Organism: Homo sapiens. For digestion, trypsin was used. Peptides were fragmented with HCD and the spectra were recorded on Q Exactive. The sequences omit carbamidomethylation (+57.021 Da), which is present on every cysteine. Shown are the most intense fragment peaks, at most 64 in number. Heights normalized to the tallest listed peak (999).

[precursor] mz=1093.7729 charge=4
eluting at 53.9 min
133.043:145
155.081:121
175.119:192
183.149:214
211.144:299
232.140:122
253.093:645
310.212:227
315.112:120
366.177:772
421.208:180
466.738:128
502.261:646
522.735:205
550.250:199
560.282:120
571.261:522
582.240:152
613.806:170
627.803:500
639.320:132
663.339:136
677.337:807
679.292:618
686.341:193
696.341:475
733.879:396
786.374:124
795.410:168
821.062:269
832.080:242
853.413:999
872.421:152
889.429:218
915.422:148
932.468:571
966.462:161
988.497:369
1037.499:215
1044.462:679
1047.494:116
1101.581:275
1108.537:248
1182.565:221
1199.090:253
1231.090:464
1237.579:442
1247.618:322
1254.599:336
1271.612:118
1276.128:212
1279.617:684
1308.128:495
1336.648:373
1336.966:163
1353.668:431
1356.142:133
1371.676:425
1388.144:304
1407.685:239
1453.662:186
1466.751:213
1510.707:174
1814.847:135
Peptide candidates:
#1 DHLPPPEEEPLVLMCGPPPM[Oxidation]IQYACLPNLDHVGHPTER (99%)
Modified residues: oxidation on M20
Theoretical neutral mass: 4371.0585 Da
Precursor mass error: +0.9 ppm
Protein: NADH-cytochrome b5 reductase 3 (CYB5R3, P00387)
Position in protein: 260-297
Organism: Homo sapiens
Neutral mass: 4371.062 Da
Order not shown by the fragments: D1-H2, P6-E7, P19-L26, P27-L29, P35-E37
Peak identities: 133.043: C(cam) immonium | 155.081: internal GP | 175.119: y1 | 183.149: internal LP-CO | 211.144: internal LP | 253.093: b2 | 310.212: internal PLV | 315.112: internal CGP | 366.177: b3 | 421.208: internal PPPE | 466.738: y8++ | 502.261: y4 | 522.735: b9++ | 550.250: internal PPPEE | 560.282: b5 | 571.261: b10++ | 582.240: internal PPEEE | 627.803: b11++ | 639.320: y5 | 677.337: b12++ | 679.292: internal PPPEEE | 686.341: y12++ | 696.341: y6 | 733.879: b13++ | 786.374: b7 | 795.410: y7 | 821.062: y21+++ | 853.413: y22+++ | 872.421: y23+++ | 915.422: b8 | 932.468: y8 | 1044.462: b9 | 1047.494: y9 | 1182.565: y20++ | 1199.090: y21-CH4SO++ | 1231.090: y21++ | 1247.618: y22-CH4SO++ | 1254.599: b11 | 1276.128: y23-CH4SO++ | 1279.617: y22++ | 1308.128: y23++ | 1353.668: b12 | 1356.142: y24-CH4SO++ | 1371.676: y12 | 1388.144: y24++ | 1453.662: y25++ | 1466.751: b13 | 1814.847: b16